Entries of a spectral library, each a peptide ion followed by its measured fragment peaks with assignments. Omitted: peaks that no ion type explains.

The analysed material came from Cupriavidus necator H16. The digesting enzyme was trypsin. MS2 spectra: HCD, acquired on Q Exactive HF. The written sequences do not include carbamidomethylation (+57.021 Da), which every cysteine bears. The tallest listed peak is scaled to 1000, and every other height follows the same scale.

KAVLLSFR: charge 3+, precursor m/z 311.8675
• 72.082 — 25 [imm V];
• 84.081 — 289 [imm K-NH3];
• 86.097 — 1000 [imm L/I];
• 120.081 — 24 [imm F];
• 143.118 — 22 [int AV-CO];
• 158.093 — 39 [y(1)-NH3];
• 171.113 — 18 [int AV];
• 175.119 — 161 [y(1)];
• 183.113 — 20 [b(2)-NH3];
• 200.140 — 21 [b(2)];
• 205.114 — 21 [y(3)++];
• 207.113 — 76 [int SF-CO];
• 235.108 — 34 [int SF];
• 281.197 — 56 [b(3)-H2O];
• 282.182 — 34 [b(3)-NH3];
• 299.208 — 120 [b(3)];
• 305.161 — 27 [y(2)-NH3];
• 322.187 — 109 [y(2)];
• 384.297 — 64 [a(4)];
• 394.281 — 29 [b(4)-H2O];
• 409.219 — 510 [y(3)];
• 412.292 — 295 [b(4)];
• 504.293 — 31 [y(4)-H2O];
• 522.304 — 64 [y(4)];
• 525.377 — 21 [b(5)];
• 617.378 — 18 [y(5)-H2O]
Est. probability: 0.99

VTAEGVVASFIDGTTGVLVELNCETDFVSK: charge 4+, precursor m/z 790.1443
• 228.134 — 110 [int LN];
• 229.118 — 213 [int ID];
• 234.145 — 651 [y(2)];
• 254.150 — 149 [b(3)-H2O];
• 258.145 — 158 [int VAS];
• 333.213 — 212 [y(3)];
• 357.176 — 114 [int ELN];
• 440.214 — 146 [b(5)-H2O];
• 458.224 — 224 [b(5)];
• 480.281 — 239 [y(4)];
• 529.298 — 188 [a(6)];
• 539.282 — 270 [b(6)-H2O];
• 557.293 — 616 [b(6)];
• 595.308 — 187 [y(5)];
• 638.351 — 131 [b(7)-H2O];
• 656.361 — 329 [b(7)];
• 696.356 — 469 [y(6)];
• 727.397 — 249 [b(8)];
• 796.420 — 420 [b(9)-H2O];
• 814.432 — 138 [b(9)];
• 825.398 — 398 [y(7)];
• 943.488 — 259 [b(10)-H2O];
• 961.498 — 124 [b(10)];
• 985.429 — 569 [y(8)];
• 1082.448 — 174 [y(9)-NH3];
• 1099.471 — 1000 [y(9)];
• 1212.556 — 568 [y(10)];
• 1324.582 — 163 [y(11)-NH3];
• 1341.599 — 871 [y(11)];
• 1440.666 — 494 [y(12)];
• 1553.752 — 418 [y(13)]
Est. probability: 0.99

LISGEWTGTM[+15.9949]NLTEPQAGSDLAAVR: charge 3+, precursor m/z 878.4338
• 198.124 — 43 [int PQ-CO];
• 199.181 — 194 [a(2)];
• 226.119 — 225 [int PQ];
• 227.175 — 108 [b(2)];
• 297.156 — 90 [int PQA];
• 345.224 — 50 [y(3)];
• 416.261 — 52 [y(4)];
• 460.182 — 112 [int SGEW];
• 500.272 — 49 [b(5)];
• 529.346 — 120 [y(5)];
• 534.279 — 94 [y(11)-NH3++];
• 542.791 — 511 [y(11)++];
• 644.372 — 47 [y(6)];
• 686.352 — 49 [b(6)];
• 731.405 — 70 [y(7)];
• 787.398 — 51 [b(7)];
• 788.426 — 365 [y(8)];
• 859.463 — 403 [y(9)];
• 987.521 — 88 [y(10)];
• 1084.575 — 1000 [y(11)];
• 1206.549 — 71 [b(11)];
• 1213.616 — 132 [y(12)];
• 1296.657 — 47 [y(13)-H2O];
• 1314.665 — 149 [y(13)]
Est. probability: 0.99

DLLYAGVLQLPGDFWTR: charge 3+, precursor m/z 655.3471
• 136.076 — 46 [imm Y];
• 159.092 — 27 [imm W];
• 175.119 — 54 [y(1)];
• 201.124 — 358 [a(2)];
• 228.134 — 43 [int AGV];
• 229.118 — 286 [b(2)];
• 235.108 — 23 [int YA];
• 242.150 — 111 [int LQ];
• 270.108 — 31 [int PGD];
• 292.129 — 34 [int YAG];
• 341.218 — 48 [int VLQ];
• 342.202 — 127 [b(3)];
• 391.198 — 34 [int YAGV];
• 439.712 — 294 [y(7)++];
• 462.246 — 34 [y(3)];
• 505.261 — 25 [b(4)];
• 576.304 — 27 [b(5)];
• 609.314 — 157 [y(4)];
• 633.324 — 63 [b(6)];
• 724.341 — 48 [y(5)];
• 732.393 — 117 [b(7)];
• 781.363 — 151 [y(6)];
• 845.479 — 34 [b(8)];
• 861.392 — 27 [y(7)-NH3];
• 878.416 — 1000 [y(7)];
• 991.500 — 141 [y(8)];
• 1102.532 — 24 [y(9)-NH3];
• 1119.559 — 69 [y(9)];
• 1232.644 — 59 [y(10)]
Est. probability: 0.99

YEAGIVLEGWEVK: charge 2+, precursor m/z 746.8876
• 129.102 — 179 [y(1)-H2O];
• 130.087 — 99 [y(1)-NH3];
• 136.076 — 1000 [imm Y];
• 147.113 — 245 [y(1)];
• 159.092 — 105 [imm W];
• 242.150 — 115 [int AGI];
• 246.181 — 203 [y(2)];
• 265.118 — 727 [a(2)];
• 293.113 — 742 [b(2)];
• 341.218 — 121 [int AGIV];
• 364.151 — 156 [b(3)];
• 421.172 — 193 [b(4)];
• 618.325 — 288 [y(5)];
• 860.451 — 453 [y(7)];
• 959.520 — 686 [y(8)];
• 1072.604 — 94 [y(9)];
• 1129.626 — 282 [y(10)];
• 1200.663 — 476 [y(11)]
Est. probability: 0.99